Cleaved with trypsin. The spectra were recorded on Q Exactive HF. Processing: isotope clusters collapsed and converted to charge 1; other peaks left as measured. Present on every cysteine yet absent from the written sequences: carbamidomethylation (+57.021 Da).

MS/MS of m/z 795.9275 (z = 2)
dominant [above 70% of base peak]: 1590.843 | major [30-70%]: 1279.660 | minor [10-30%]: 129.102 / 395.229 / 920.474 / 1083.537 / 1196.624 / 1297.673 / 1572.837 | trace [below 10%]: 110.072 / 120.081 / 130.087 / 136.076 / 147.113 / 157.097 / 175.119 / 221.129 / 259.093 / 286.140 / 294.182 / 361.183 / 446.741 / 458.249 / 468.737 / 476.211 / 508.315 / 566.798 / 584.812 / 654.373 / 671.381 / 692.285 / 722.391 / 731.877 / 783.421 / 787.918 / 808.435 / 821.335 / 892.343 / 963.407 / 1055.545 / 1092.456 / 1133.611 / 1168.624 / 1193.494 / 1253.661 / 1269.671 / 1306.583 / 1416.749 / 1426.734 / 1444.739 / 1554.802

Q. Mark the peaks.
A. {"1590.84": "precursor", "1279.66": "b11-H2O", "1083.54": "b9", "1196.62": "b10", "920.47": "b8", "1297.67": "b11", "395.23": "y3", "129.10": "y1-H2O", "1055.55": "a9", "1426.73": "b12-H2O", "294.18": "y2", "1444.74": "b12", "147.11": "y1", "1168.62": "a10", "783.42": "b7", "508.32": "y4", "136.08": "immonium Y", "120.08": "immonium F", "458.25": "b4", "1133.61": "y9", "110.07": "immonium H", "671.38": "y5", "130.09": "y1-NH3", "1269.67": "a11", "722.39": "y12(2+)", "654.37": "b6", "808.44": "y6", "1416.75": "a12"}

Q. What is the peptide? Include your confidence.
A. FPGRPVEHYLTFK, 99%